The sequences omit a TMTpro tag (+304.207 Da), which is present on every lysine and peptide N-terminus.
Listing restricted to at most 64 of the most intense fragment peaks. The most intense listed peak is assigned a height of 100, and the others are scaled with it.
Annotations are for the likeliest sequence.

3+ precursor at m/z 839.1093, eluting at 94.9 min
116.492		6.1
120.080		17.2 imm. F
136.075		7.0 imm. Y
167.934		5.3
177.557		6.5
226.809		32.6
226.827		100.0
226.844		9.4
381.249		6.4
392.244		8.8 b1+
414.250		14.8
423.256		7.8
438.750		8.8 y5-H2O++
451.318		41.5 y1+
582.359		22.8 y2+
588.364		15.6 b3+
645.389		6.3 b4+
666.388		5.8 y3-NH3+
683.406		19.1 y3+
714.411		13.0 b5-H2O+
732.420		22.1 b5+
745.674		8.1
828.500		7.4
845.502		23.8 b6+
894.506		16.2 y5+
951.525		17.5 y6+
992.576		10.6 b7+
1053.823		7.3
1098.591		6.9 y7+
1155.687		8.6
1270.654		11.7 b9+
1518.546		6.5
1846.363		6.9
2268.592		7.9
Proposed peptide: SPVGSLFYDFFGPNTMK
ID confidence: 0.99
Other possibilities: -
Chemical formula: C106[13C]14H177N21[15N]4O31S
Monoisotopic mass: 2514.3114 Da
Mass error: -2.1 ppm
Intensity explained: 53%
Bonds covered: 13 of 16
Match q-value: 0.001
Neutral mass: 2514.306 Da
Residues the ladder does not order: P2-V3, Y8-D9, P13-N14

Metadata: The proteins were cleaved with trypsin. Measured on Orbitrap Fusion Lumos.